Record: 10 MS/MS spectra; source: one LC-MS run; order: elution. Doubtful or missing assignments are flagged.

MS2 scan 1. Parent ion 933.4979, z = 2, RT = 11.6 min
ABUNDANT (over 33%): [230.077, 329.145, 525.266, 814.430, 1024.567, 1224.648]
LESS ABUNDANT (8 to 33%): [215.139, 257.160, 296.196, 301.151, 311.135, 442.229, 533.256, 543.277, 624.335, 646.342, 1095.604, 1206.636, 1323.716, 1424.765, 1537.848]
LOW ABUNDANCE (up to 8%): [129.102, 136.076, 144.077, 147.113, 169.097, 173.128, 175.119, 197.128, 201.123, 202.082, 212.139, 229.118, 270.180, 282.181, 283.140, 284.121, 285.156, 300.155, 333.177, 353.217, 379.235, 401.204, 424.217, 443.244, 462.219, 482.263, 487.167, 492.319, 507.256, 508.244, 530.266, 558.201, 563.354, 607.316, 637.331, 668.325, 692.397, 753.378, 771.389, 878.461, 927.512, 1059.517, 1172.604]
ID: [+57.0215]-DGVLTVEAPLPALAEGEK
Match probability: 0.65
Runners-up: none of these (prob. 0.35)
Identified fragments:
147.113	y1
333.177	y3
462.219	y4
533.256	y5
646.342	y6
814.430	y8
927.512	y9
1024.567	y10
1095.604	y11
1224.648	y12
1323.716	y13
1424.765	y14
1537.848	y15
230.077	b2
329.145	b3
442.229	b4
543.277	b5
771.389	b7
129.102	y1-H2O
1206.636	y12-H2O
311.135	b3-H2O
424.217	b4-H2O
525.266	b5-H2O
624.335	b6-H2O
753.378	b7-H2O
202.082	a2
301.151	a3
169.097	internal AP
173.128	internal TV-CO
197.128	internal LT-H2O
201.123	internal TV
215.139	internal LT
229.118	internal VE
270.180	internal GVL
282.181	internal APL
300.155	internal VEA
353.217	internal PALA
379.235	internal APLP
401.204	internal TVEA
482.263	internal PALAE
492.319	internal PLPAL
563.354	internal PLPALA

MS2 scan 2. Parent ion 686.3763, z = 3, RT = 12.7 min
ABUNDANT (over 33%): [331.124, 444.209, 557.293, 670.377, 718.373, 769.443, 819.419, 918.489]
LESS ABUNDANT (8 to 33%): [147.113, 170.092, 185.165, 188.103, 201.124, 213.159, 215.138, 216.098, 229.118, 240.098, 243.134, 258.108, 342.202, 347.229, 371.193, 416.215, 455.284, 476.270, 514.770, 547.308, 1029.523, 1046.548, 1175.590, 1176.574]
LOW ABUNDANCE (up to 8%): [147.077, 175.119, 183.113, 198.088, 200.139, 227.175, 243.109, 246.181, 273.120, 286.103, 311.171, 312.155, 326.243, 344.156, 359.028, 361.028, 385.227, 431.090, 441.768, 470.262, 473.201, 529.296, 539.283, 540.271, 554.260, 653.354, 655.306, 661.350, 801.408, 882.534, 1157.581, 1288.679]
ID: [+57.0215]-SADILIVLEQVTGNAETVK
Match probability: 0.70
Runners-up: none of these (prob. 0.30)
Identified fragments:
147.113	y1
246.181	y2
347.229	y3
476.270	y4
547.308	y5
661.350	y6
718.373	y7
819.419	y8
918.489	y9
1046.548	y10
1175.590	y11
1288.679	y12
216.098	b2
331.124	b3
444.209	b4
557.293	b5
670.377	b6
769.443	b7
882.534	b8
529.296	y5-H2O
801.408	y8-H2O
1029.523	y10-NH3
514.770	y10-H2O++
1157.581	y11-H2O
198.088	b2-H2O
539.283	b5-H2O
188.103	a2
416.215	a4
183.113	internal VT-H2O
185.165	internal IV-CO
201.124	internal VT
213.159	internal IV
215.138	internal LE-CO
227.175	internal IL
229.118	internal DI
240.098	internal EQ-H2O
243.109	internal GNA
243.134	internal LE
258.108	internal EQ
273.120	internal TGN
326.243	internal LIV
342.202	internal DIL
344.156	internal TGNA
371.193	internal LEQ
455.284	internal DILI
470.262	internal VLEQ

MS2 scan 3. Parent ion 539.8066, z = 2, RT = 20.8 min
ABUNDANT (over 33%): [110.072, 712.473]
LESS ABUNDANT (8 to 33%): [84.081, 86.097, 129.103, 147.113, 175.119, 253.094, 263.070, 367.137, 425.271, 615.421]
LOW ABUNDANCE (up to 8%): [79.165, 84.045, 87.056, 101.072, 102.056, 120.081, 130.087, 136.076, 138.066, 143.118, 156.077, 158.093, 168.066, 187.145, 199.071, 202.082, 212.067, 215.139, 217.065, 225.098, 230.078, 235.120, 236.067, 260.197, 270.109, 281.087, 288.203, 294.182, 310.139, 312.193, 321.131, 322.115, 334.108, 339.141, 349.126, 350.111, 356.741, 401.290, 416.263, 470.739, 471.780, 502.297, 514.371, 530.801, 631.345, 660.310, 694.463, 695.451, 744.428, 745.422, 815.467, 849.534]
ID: [+57.0215]-GDHPTIIIR
Match probability: 0.65
Runners-up: GD[+57.0215]HPTIIIR (prob. 0.05); none of these (prob. 0.30)
Same sequence; the site is what is uncertain.
Identified fragments (first sequence):
175.119	y1
288.203	y2
401.290	y3
514.371	y4
615.421	y5
712.473	y6
356.741	y6++
849.534	y7
425.271	y7++
230.078	b2
367.137	b3
158.093	y1-NH3
694.463	y6-H2O
695.451	y6-NH3
416.263	y7-H2O++
212.067	b2-H2O
349.126	b3-H2O
660.310	b6-H2O
87.056	a1
202.082	a2
339.141	a3
530.801	p-H2O++
187.145	internal TI-CO
215.139	internal TI
225.098	internal DH-CO
235.120	internal HP
253.094	internal DH
294.182	internal PTI-H2O
312.193	internal PTI
86.097	L/I immonium
110.072	H immonium

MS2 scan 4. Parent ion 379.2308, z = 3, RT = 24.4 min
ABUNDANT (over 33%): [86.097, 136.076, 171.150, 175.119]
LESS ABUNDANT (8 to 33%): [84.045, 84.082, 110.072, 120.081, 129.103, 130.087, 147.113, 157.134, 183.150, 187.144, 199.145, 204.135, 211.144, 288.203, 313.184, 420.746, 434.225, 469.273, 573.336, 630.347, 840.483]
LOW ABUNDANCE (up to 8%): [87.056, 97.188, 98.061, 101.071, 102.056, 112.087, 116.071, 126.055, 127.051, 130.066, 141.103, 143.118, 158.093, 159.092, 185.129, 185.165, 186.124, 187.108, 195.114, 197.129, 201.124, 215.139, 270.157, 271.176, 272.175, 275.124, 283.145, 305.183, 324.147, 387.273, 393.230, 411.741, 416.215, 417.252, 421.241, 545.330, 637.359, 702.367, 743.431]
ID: VVPPILT[-18.0106]ETGK
Match probability: 0.85
Runners-up: none of these (prob. 0.15)
PTMs: dehydration on T7
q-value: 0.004
Source protein: Citrate synthase (HERILL_LOCUS10561, A0A7R8UVH0)
Identified fragments:
147.113	y1
204.135	y2
305.183	y3
434.225	y4
630.347	y6
743.431	y7
840.483	y8
420.746	y8++
469.273	y9++
313.184	y9+++
199.145	b2
129.103	y1-H2O
130.087	y1-NH3
186.124	y2-H2O
187.108	y2-NH3
416.215	y4-H2O
411.741	y8-H2O++
171.150	a2
183.150	internal PI-CO
195.114	internal PP
197.129	internal VP
211.144	internal PI
637.359	internal PILT[-18.0106]ET
84.045	E-H2O immonium
84.082	K-NH3 immonium
86.097	L/I immonium
102.056	E immonium

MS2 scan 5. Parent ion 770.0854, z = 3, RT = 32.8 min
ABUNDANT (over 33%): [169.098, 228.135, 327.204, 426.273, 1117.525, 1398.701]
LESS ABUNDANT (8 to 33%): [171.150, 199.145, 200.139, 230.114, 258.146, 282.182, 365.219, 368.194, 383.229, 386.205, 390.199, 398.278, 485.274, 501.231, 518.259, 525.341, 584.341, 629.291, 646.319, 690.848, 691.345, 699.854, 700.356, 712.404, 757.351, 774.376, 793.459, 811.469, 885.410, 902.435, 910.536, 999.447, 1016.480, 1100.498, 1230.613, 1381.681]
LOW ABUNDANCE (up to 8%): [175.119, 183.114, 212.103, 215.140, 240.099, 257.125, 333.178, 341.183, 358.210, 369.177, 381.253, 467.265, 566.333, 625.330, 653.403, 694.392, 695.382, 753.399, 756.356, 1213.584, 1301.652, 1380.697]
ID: no reliable match

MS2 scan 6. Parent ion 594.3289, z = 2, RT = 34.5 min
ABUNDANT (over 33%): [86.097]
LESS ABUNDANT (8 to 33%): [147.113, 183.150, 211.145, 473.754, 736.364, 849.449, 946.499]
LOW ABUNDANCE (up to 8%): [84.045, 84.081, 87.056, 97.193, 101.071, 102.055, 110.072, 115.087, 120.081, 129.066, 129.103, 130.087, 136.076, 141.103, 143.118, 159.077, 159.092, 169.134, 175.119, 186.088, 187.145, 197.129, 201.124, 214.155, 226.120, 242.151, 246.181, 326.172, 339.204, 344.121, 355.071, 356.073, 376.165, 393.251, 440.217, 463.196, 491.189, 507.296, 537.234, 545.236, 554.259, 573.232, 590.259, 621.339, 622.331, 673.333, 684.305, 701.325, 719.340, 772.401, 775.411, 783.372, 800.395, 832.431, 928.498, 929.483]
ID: AGIPLN[+0.9840]NNFVK
Match probability: 0.80
Runners-up: AGIPLNN[+0.9840]NFVK (prob. 0.15)
Same sequence; the site is what is uncertain.
Source protein: Glyceraldehyde-3-phosphate dehydrogenase (H8YU84)
Identified fragments (first sequence):
147.113	y1
246.181	y2
393.251	y3
507.296	y4
621.339	y5
736.364	y6
849.449	y7
946.499	y8
473.754	y8++
129.066	b2
242.151	b3
339.204	b4
129.103	y1-H2O
130.087	y1-NH3
719.340	y6-NH3
929.483	y8-NH3
101.071	a2
214.155	a3
183.150	internal IP-CO
211.145	internal IP
326.172	internal PLN[+0.9840]
344.121	internal N[+0.9840]NN
376.165	internal NNF
440.217	internal PLN[+0.9840]N
491.189	internal N[+0.9840]NNF
554.259	internal PLN[+0.9840]NN
701.325	internal PLN[+0.9840]NNF
84.081	K-NH3 immonium
86.097	L/I immonium
87.056	N immonium
120.081	F immonium

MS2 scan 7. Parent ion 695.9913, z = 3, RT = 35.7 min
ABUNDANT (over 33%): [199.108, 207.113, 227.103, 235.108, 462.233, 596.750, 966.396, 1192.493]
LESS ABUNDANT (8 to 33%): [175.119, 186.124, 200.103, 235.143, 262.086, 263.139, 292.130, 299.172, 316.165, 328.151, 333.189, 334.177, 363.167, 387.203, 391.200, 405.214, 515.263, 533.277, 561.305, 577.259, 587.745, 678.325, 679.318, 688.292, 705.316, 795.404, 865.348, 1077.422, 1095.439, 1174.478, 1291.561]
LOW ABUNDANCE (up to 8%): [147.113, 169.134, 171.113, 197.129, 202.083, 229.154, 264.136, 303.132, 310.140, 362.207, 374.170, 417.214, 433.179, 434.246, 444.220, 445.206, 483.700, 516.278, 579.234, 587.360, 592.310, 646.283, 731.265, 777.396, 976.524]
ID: SFVAQYVVPETC[+57.0215]QDESAR
Match probability: 0.99
PTMs: carbamidomethylation on C12
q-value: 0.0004
Source protein: Vitellogenin A (VgA, A0A1L5LBJ0)
Identified fragments:
175.119	y1
333.189	y3
462.233	y4
577.259	y5
705.316	y6
865.348	y7
433.179	y7++
966.396	y8
483.700	y8++
1095.439	y9
1192.493	y10
596.750	y10++
1291.561	y11
646.283	y11++
235.108	b2
334.177	b3
405.214	b4
533.277	b5
795.404	b7
444.220	y4-H2O
445.206	y4-NH3
688.292	y6-NH3
1077.422	y9-H2O
1174.478	y10-H2O
587.745	y10-H2O++
316.165	b3-H2O
387.203	b4-H2O
515.263	b5-H2O
678.325	b6-H2O
777.396	b7-H2O
207.113	a2
169.134	internal VP-CO
171.113	internal VA
197.129	internal VP
199.108	internal PE-CO
200.103	internal AQ
227.103	internal PE
235.143	internal YV-CO
262.086	internal TC[+57.0215]
263.139	internal YV
264.136	internal QY-CO
292.130	internal QY
299.172	internal VAQ
310.140	internal PET-H2O
328.151	internal PET
362.207	internal YVV
363.167	internal AQY
391.200	internal QYV
731.265	internal PETC[+57.0215]QD

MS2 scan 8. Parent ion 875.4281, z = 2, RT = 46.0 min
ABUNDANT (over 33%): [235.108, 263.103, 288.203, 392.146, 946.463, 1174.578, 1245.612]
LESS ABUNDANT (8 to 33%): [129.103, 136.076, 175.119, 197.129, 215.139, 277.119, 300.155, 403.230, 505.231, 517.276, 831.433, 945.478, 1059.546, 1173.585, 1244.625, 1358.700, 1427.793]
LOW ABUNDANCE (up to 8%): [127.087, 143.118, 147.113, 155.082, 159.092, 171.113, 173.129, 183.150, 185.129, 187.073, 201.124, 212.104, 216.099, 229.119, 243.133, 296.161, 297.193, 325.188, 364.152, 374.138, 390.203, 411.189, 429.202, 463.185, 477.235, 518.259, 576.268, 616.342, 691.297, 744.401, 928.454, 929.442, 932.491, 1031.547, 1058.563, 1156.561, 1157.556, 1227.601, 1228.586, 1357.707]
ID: DFEIADLN[+0.9840]SQVNDLR
Match probability: 0.98
PTMs: deamidation on N8
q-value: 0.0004
Source protein: Troponin I (TpnI, A0A7D5K2L1)
Identified fragments:
175.119	y1
288.203	y2
403.230	y3
517.276	y4
616.342	y5
744.401	y6
831.433	y7
946.463	y8
1059.546	y9
1174.578	y10
1245.612	y11
1358.700	y12
263.103	b2
392.146	b3
505.231	b4
576.268	b5
691.297	b6
928.454	y8-H2O
929.442	y8-NH3
1156.561	y10-H2O
1157.556	y10-NH3
1227.601	y11-H2O
1228.586	y11-NH3
374.138	b3-H2O
235.108	a2
364.152	a3
477.235	a4
185.129	internal IA
187.073	internal AD
201.124	internal DL-CO
215.139	internal EI-CO
216.099	internal SQ
229.119	internal DL
243.133	internal EI
277.119	internal FE
300.155	internal IAD
390.203	internal FEI
429.202	internal EIAD

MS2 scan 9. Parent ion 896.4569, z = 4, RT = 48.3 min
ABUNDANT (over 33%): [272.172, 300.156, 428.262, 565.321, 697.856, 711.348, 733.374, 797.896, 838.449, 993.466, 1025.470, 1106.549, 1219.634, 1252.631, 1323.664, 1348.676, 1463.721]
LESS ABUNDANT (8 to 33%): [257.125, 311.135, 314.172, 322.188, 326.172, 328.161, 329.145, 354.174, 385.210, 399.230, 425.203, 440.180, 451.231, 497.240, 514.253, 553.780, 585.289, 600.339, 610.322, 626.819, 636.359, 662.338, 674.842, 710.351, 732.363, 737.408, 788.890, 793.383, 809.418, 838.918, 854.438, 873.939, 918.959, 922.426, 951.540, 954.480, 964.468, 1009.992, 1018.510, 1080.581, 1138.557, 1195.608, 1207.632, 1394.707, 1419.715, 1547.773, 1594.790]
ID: unidentified

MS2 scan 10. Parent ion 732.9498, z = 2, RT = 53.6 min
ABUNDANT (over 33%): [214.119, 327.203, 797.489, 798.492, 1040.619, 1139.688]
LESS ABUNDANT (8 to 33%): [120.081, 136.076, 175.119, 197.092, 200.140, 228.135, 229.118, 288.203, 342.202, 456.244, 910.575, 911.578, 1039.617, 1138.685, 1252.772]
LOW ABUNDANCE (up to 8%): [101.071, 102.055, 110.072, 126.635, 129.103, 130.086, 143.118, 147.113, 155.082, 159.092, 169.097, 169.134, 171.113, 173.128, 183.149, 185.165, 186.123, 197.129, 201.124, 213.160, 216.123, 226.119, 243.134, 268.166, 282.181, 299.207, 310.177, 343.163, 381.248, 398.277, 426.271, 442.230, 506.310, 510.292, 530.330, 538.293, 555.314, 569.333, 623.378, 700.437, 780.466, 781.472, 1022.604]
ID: VNIVEIPGILE[+14.0157]VR
Match probability: 0.35
Runners-up: none of these (prob. 0.65)
Identified fragments:
175.119	y1
530.330	y4
700.437	y6
797.489	y7
910.575	y8
1039.617	y9
1138.685	y10
214.119	b2
327.203	b3
426.271	b4
555.314	b5
780.466	y7-NH3
197.092	b2-NH3
310.177	b3-NH3
538.293	b5-NH3
186.123	a2
299.207	a3
398.277	a4
143.118	internal GI-CO
155.082	internal PG
171.113	internal GI
185.165	internal IV-CO
200.140	internal NI-CO
201.124	internal VE-CO
213.160	internal IV
228.135	internal NI
229.118	internal VE
243.134	internal EI
268.166	internal IPG
342.202	internal IVE
381.248	internal IPGI
456.244	internal NIVE
623.378	internal PGILE[+14.0157]V
102.055	E immonium

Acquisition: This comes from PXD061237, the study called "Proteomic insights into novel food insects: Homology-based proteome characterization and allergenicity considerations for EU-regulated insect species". Sample details: material: dried whole insect powder. Digested with trypsin. Tandem mass spectra were obtained on Q Exactive HF.